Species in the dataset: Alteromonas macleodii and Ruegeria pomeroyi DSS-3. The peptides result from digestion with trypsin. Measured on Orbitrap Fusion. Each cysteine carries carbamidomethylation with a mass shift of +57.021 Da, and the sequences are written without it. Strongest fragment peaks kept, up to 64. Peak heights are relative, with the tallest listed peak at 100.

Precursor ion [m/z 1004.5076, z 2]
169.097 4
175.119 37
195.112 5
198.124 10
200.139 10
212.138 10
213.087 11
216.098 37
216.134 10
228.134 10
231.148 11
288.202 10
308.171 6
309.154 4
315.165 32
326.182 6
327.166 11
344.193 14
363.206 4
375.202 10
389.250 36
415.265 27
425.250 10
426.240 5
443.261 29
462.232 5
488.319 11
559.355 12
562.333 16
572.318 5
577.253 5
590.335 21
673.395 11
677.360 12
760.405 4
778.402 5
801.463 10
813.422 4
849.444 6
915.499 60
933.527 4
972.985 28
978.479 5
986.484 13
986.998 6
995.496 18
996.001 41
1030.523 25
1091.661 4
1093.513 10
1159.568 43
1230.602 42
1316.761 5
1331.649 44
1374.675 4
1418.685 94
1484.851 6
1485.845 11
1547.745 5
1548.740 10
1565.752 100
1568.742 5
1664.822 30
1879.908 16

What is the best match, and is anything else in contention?
KSQVFSTAEDNQNAVTIR
Certainty: 99%

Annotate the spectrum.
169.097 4 unassigned
175.119 37 y1
195.112 5 unassigned
198.124 10 b2-H2O
200.139 10 internal QV-CO
212.138 10 unassigned
213.087 11 unassigned
216.098 37 internal SQ
216.134 10 b2
228.134 10 internal QV
231.148 11 unassigned
288.202 10 y2
308.171 6 unassigned
309.154 4 unassigned
315.165 32 internal SQV
326.182 6 b3-H2O
327.166 11 b3-NH3
344.193 14 b3
363.206 4 unassigned
375.202 10 internal QVF
389.250 36 y3
415.265 27 a4
425.250 10 b4-H2O
426.240 5 unassigned
443.261 29 b4
462.232 5 internal SQVF
488.319 11 y4
559.355 12 y5
562.333 16 unassigned
572.318 5 b5-H2O
577.253 5 unassigned
590.335 21 unassigned
673.395 11 y6
677.360 12 b6
760.405 4 unassigned
778.402 5 b7
801.463 10 y7
813.422 4 unassigned
849.444 6 b8
915.499 60 y8
933.527 4 unassigned
972.985 28 unassigned
978.479 5 b9
986.484 13 unassigned
986.998 6 unassigned
995.496 18 parent-H2O++
996.001 41 parent-NH3++
1030.523 25 y9
1091.661 4 unassigned
1093.513 10 b10
1159.568 43 y10
1230.602 42 y11
1316.761 5 unassigned
1331.649 44 y12
1374.675 4 unassigned
1418.685 94 y13
1484.851 6 unassigned
1485.845 11 unassigned
1547.745 5 y14-H2O
1548.740 10 unassigned
1565.752 100 y14
1568.742 5 unassigned
1664.822 30 y15
1879.908 16 y17